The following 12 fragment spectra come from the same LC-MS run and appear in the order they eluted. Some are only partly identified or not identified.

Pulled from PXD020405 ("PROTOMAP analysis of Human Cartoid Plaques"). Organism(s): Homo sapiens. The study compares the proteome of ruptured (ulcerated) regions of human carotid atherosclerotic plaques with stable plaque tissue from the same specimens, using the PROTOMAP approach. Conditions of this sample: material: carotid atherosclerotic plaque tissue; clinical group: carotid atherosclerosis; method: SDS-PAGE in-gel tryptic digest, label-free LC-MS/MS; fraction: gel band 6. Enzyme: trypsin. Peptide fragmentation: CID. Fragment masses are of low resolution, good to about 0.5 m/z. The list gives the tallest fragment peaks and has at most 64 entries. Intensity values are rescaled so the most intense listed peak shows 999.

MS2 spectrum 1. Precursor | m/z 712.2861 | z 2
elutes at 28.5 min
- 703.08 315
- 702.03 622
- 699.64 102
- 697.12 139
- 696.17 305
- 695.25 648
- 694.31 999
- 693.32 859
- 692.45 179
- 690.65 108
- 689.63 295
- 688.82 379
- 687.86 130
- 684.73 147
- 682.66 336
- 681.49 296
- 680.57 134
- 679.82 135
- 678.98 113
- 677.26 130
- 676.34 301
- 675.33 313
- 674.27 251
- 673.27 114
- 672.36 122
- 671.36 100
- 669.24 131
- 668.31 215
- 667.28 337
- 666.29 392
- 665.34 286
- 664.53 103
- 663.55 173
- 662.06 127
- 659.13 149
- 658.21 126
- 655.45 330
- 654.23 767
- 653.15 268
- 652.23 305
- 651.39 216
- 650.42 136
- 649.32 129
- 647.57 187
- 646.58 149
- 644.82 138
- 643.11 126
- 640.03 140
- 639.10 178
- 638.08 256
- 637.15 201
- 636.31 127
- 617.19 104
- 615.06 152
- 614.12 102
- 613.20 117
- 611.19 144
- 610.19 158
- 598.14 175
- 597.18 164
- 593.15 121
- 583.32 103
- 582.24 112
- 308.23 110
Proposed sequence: unidentified
Measured neutral mass: 1422.558 Da

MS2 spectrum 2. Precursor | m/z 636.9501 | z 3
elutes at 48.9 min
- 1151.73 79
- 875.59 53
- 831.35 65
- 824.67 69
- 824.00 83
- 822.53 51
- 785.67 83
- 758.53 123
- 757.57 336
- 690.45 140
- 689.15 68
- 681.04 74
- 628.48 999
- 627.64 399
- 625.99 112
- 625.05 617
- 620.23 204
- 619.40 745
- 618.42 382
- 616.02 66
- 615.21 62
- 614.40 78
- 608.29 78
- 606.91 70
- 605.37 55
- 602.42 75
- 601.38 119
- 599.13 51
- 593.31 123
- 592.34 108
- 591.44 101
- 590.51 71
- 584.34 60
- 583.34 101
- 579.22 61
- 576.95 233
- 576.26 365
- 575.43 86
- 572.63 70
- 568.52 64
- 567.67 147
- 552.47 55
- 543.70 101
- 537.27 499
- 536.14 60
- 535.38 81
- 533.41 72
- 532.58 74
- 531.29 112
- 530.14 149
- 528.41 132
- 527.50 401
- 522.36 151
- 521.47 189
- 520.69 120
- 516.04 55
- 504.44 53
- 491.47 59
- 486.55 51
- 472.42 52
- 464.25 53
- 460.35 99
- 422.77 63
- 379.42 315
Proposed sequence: AASDGQYENQSPEATSPR selected as M+1 0.50
Measured neutral mass: 1907.828 Da (M+1 peak)
Matched peaks:
- 460.35: y4
- 757.57: y7
- 379.42: y7++
- 422.77: y8++
- 543.70: y10++
- 608.29: y11++
- 530.14: b6
- 576.26: b11++
- 625.05: b12++
- 758.53: y7 isotope

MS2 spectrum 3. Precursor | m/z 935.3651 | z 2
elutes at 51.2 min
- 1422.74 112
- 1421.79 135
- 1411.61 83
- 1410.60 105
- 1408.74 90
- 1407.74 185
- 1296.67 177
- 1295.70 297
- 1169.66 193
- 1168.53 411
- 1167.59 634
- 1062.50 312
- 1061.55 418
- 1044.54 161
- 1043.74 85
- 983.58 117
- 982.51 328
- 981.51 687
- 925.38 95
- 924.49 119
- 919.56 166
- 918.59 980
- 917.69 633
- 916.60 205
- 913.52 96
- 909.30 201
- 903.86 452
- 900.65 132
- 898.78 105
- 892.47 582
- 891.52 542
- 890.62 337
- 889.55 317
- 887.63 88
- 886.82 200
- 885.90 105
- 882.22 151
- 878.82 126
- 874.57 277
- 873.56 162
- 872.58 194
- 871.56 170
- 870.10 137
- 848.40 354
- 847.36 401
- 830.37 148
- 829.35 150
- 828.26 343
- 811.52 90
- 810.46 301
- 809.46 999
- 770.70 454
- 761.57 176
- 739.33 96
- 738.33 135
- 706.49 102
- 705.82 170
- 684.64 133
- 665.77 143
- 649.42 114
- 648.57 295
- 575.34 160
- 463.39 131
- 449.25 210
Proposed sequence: NTDEDKWGDAC[+71.0371]DNC[+57.0215]R 0.75
Measured neutral mass: 1868.716 Da
Matched peaks:
- 449.25: y3
- 738.33: y5
- 809.46: y6
- 924.49: y7
- 981.51: y8
- 1167.59: y9
- 1295.70: y10
- 648.57: y10++
- 1410.60: y11
- 770.70: y12++
- 828.26: y13++
- 575.34: b5
- 889.55: b7
- 1061.55: b9
- 1421.79: b12
- 871.56: b7-H2O
- 872.58: b7-NH3
- 1044.54: b9-NH3
- 810.46: y6 isotope
- 982.51: y8 isotope
- 1062.50: b9 isotope
- 1168.53: y9 isotope
- 1296.67: y10 isotope
- 1411.61: y11 isotope
- 1422.74: b12 isotope

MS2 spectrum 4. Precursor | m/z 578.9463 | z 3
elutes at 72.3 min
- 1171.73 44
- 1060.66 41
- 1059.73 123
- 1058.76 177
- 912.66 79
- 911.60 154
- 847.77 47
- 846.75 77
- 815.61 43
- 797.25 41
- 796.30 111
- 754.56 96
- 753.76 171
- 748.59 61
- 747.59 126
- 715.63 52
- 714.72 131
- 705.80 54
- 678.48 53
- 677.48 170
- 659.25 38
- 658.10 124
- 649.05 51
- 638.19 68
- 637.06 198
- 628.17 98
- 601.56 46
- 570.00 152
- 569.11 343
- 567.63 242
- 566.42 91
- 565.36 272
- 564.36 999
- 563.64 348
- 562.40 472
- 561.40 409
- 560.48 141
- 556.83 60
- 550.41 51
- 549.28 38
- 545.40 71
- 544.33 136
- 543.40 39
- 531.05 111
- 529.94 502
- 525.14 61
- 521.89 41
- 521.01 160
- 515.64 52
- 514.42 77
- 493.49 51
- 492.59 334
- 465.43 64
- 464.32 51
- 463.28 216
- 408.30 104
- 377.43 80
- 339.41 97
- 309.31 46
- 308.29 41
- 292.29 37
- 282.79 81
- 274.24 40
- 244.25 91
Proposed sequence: SGYLLHGSNEITC[+71.0371]NR 0.70
Measured neutral mass: 1733.817 Da
Matched peaks:
- 463.28: y3
- 564.36: y4
- 282.79: y4++
- 677.48: y5
- 339.41: y5++
- 601.56: y10++
- 658.10: y11++
- 714.72: y12++
- 796.30: y13++
- 308.29: b3
- 408.30: b8++
- 465.43: b9++
- 1058.76: b10
- 529.94: b10++
- 1171.73: b11
- 637.06: b12++
- 911.60: b9-H2O
- 521.01: b10-H2O++
- 628.17: b12-H2O++
- 464.32: y3 isotope
- 565.36: y4 isotope
- 678.48: y5 isotope
- 912.66: b9-H2O isotope
- 1059.73: b10 isotope

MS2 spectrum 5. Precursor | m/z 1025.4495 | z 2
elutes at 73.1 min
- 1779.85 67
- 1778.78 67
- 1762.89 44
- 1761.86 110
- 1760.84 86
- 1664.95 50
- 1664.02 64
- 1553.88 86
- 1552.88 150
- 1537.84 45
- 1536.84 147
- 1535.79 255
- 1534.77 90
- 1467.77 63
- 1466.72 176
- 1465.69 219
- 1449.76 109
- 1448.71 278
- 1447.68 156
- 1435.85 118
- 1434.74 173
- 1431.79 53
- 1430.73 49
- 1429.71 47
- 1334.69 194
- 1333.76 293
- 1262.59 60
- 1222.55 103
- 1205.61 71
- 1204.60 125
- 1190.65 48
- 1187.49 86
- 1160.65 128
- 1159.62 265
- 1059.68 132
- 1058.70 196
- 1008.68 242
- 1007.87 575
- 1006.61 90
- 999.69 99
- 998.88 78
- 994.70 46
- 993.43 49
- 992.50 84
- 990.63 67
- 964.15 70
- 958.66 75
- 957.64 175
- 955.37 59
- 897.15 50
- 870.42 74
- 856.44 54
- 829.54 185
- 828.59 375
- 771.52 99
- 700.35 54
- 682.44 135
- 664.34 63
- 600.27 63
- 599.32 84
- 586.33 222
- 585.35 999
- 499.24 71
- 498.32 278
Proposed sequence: QEEQTTC[+71.0371]TTEGWSPEPR 0.75
Measured neutral mass: 2048.884 Da
Matched peaks:
- 585.35: y5
- 771.52: y6
- 828.59: y7
- 957.64: y8
- 1058.70: y9
- 1159.62: y10
- 1333.76: y11
- 1434.74: y12
- 1535.79: y13
- 1664.02: y14
- 897.15: y15++
- 992.50: b8
- 1222.55: b10
- 1465.69: b12
- 1552.88: b13
- 1778.78: b15
- 599.32: b5-NH3
- 700.35: b6-NH3
- 1204.60: b10-H2O
- 1262.59: b11-NH3
- 1447.68: b12-H2O
- 1448.71: b12-NH3
- 1534.77: b13-H2O
- 1760.84: b15-H2O
- 1761.86: b15-NH3
- 498.32: y4 or b4-NH3
- 586.33: y5 isotope
- 829.54: y7 isotope
- 958.66: y8 isotope
- 993.43: b8 isotope
- 1059.68: y9 isotope
- 1160.65: y10 isotope
- 1334.69: y11 isotope
- 1435.85: y12 isotope
- 1449.76: b12-NH3 isotope
- 1466.72: b12 isotope
- 1536.84: y13 isotope
- 1553.88: b13 isotope
- 1664.95: y14 isotope
- 1762.89: b15-NH3 isotope
- 1779.85: b15 isotope

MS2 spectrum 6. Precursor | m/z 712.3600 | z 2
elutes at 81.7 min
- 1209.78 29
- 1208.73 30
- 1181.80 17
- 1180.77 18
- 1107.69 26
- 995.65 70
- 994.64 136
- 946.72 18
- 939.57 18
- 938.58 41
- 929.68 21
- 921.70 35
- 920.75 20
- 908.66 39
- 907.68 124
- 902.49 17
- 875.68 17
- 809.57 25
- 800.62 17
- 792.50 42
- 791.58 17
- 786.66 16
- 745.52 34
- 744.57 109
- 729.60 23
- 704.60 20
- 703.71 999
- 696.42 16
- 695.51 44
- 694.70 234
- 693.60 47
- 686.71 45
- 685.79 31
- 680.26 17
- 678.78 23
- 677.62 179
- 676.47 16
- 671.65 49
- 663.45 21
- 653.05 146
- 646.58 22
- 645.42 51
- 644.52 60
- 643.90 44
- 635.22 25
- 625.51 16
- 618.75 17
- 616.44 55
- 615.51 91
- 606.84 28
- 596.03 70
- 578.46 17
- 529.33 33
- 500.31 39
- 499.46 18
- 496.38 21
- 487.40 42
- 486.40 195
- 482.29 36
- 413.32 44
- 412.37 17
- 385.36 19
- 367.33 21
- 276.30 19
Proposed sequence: QSTLSYQ[+0.9840]EPLRT 0.99
Modified residues: deamidation on Q7
Precursor mass error: +4.5 ppm
Measured neutral mass: 1422.705 Da
Matched peaks:
- 276.30: y2
- 486.40: y4
- 615.51: y5
- 744.57: y6
- 907.68: y7
- 994.64: y8
- 1107.69: y9
- 1208.73: y10
- 809.57: b7
- 938.58: b8
- 653.05: b11++
- 412.37: b4-H2O
- 413.32: b4-NH3
- 500.31: b5-NH3
- 663.45: b6-NH3
- 792.50: b7-NH3
- 703.71: precursor-H2O++
- 487.40: y4 isotope
- 745.52: y6 isotope
- 908.66: y7 isotope
- 939.57: b8 isotope
- 995.65: y8 isotope
- 1209.78: y10 isotope

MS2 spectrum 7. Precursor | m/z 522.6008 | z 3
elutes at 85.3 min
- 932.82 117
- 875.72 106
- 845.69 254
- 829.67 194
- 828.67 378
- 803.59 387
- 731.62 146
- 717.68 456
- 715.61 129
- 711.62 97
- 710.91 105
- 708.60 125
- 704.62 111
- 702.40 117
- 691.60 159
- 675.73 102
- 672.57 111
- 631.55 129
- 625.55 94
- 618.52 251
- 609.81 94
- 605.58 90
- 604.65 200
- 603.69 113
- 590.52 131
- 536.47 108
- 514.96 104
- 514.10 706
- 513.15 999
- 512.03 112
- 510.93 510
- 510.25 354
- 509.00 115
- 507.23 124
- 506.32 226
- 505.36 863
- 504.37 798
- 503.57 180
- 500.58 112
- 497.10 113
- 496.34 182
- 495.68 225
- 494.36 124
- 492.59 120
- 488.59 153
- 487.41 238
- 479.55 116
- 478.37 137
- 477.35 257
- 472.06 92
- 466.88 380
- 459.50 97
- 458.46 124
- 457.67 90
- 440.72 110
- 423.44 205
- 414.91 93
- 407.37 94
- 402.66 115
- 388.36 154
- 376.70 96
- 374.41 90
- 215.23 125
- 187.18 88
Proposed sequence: GSAASTC[+71.0371]ILTIESKN 0.30
Measured neutral mass: 1564.781 Da
Matched peaks:
- 477.35: y4
- 402.66: y7++
- 711.62: y13++
- 609.81: b12++
- 717.68: b14++

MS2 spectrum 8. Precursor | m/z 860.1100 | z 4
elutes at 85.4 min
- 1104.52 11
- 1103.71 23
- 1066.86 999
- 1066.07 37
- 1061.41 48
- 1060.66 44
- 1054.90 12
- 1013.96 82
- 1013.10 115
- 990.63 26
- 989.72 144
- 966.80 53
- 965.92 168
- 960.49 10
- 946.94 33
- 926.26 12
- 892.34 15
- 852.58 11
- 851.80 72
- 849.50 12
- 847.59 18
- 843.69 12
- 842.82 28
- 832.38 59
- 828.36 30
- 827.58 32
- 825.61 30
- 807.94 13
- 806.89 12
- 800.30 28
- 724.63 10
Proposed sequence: no confident match
Measured neutral mass: 3436.411 Da

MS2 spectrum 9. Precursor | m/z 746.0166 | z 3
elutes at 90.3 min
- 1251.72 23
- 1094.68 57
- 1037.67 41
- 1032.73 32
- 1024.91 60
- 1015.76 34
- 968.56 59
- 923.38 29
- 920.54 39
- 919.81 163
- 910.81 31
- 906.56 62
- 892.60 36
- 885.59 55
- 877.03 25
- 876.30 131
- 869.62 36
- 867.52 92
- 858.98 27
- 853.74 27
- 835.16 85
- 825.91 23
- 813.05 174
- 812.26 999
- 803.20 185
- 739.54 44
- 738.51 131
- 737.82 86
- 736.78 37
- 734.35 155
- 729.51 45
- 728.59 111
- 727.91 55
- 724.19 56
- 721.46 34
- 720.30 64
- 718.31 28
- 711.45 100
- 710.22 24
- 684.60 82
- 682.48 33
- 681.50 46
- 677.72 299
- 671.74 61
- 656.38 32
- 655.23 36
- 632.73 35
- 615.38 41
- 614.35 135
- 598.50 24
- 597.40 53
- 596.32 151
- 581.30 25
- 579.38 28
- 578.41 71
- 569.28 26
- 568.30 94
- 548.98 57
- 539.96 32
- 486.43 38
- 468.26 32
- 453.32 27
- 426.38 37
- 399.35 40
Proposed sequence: STPLSQPSAN[+0.9840]GVQTEGLDYDR 0.95
Modified residues: deamidation on N10
Precursor mass error: -0.5 ppm
Measured neutral mass: 2235.028 Da
Matched peaks:
- 453.32: y3
- 568.30: y4
- 681.50: y5
- 738.51: y6
- 867.52: y7
- 968.56: y8
- 684.60: y12++
- 812.26: y15++
- 876.30: y16++
- 919.81: y17++
- 399.35: b4
- 486.43: b5
- 614.35: b6
- 711.45: b7
- 869.62: b9
- 835.16: b17++
- 892.60: b18++
- 803.20: y15-H2O++
- 596.32: b6-H2O
- 1251.72: b13-NH3
- 569.28: y4 isotope
- 615.38: b6 isotope
- 739.54: y6 isotope

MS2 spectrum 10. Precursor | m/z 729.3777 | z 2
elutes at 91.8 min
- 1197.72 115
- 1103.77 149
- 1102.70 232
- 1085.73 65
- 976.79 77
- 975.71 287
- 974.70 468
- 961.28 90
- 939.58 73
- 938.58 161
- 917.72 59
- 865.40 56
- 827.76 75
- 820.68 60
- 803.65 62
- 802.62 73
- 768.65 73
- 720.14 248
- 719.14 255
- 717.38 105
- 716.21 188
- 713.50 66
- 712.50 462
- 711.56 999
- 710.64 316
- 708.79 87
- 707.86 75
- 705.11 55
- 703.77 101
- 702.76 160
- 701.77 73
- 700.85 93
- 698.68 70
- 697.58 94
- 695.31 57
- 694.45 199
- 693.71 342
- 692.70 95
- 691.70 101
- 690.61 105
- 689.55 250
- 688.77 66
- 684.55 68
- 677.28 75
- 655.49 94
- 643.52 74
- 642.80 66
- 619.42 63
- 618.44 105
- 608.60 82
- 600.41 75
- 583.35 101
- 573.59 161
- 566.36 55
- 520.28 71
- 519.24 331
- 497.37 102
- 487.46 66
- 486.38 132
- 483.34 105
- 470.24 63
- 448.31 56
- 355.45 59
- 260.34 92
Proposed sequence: GPSLQGDLAVSGDIK selected as M+1 0.65; or GPSLQ[+0.9840]GDLAVSGDIK 0.20
Measured neutral mass: 1456.741 Da (M+1 peak)
Matched peaks, taking the likeliest candidate:
- 260.34: y2
- 519.24: y5
- 618.44: y6
- 689.55: y7
- 802.62: y8
- 917.72: y9
- 974.70: y10
- 1102.70: y11
- 608.60: y12++
- 483.34: b5
- 655.49: b7
- 938.58: b10
- 1197.72: b13
- 600.41: y6-H2O
- 1085.73: y11-NH3
- 520.28: y5 isotope
- 690.61: y7 isotope
- 939.58: b10 isotope
- 975.71: y10 isotope
- 1103.77: y11 isotope

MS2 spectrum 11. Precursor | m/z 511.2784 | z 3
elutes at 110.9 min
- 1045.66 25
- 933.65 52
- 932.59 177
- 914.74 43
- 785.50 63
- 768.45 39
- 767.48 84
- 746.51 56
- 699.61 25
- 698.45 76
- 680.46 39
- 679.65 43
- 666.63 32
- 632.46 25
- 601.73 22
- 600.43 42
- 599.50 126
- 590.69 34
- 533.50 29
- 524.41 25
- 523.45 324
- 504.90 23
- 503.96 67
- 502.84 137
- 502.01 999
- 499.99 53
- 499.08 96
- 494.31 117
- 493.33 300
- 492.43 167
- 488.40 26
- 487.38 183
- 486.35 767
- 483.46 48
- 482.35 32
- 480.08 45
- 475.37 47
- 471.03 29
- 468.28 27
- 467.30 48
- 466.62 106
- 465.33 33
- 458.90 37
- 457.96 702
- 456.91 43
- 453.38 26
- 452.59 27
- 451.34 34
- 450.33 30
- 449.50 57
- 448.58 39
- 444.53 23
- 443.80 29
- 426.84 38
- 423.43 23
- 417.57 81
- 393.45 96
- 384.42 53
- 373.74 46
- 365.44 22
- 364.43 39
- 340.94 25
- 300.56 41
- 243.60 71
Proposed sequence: C[+57.0215]ITKPVSFLPQNK 0.90
Modified residues: carbamidomethylation on C1
Precursor mass error: -6.2 ppm
Measured neutral mass: 1530.813 Da
Matched peaks:
- 486.35: y4
- 599.50: y5
- 746.51: y6
- 373.74: y6++
- 417.57: y7++
- 932.59: y8
- 457.96: y8-H2O++ or y12+++
- 487.38: y4 isotope

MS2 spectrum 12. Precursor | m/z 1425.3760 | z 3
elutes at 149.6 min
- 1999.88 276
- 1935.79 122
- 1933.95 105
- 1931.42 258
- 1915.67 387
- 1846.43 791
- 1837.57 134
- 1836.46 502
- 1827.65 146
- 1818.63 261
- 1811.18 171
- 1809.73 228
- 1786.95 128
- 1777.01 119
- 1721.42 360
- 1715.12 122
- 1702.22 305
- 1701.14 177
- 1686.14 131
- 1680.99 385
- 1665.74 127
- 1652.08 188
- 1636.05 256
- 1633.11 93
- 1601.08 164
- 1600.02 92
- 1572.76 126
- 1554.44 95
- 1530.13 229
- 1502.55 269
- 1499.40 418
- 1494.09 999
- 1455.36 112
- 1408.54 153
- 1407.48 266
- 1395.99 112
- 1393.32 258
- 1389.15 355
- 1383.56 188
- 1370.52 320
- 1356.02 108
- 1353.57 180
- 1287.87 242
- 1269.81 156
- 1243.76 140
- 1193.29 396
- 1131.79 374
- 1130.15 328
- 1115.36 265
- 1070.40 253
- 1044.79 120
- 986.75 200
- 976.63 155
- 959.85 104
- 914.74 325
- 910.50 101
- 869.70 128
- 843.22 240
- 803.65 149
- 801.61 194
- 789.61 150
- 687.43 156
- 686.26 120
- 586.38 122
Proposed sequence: QGQIIYNWQGAQSTQDEVAASAILTAQLDEELGGTPVQSR selected as M+1 0.30; or QGQIIYN[+0.9840]WQGAQSTQDEVAASAILTAQLDEELGGTPVQSR 0.25; or QGQIIYNWQ[+0.9840]GAQSTQDEVAASAILTAQLDEELGGTPVQSR 0.10; or QGQ[+0.9840]IIYNWQGAQSTQDEVAASAILTAQLDEELGGTPVQSR 0.05
Measured neutral mass: 4273.106 Da (M+1 peak)
Matched peaks, taking the likeliest candidate:
- 586.38: y5
- 687.43: y6
- 801.61: y8
- 914.74: y9
- 1287.87: y12
- 1600.02: y15
- 1701.14: y16
- 1636.05: y32++
- 1131.79: b9
- 1494.09: b28++
- 1269.81: y12-H2O
- 986.75: b8-NH3
- 789.61: a7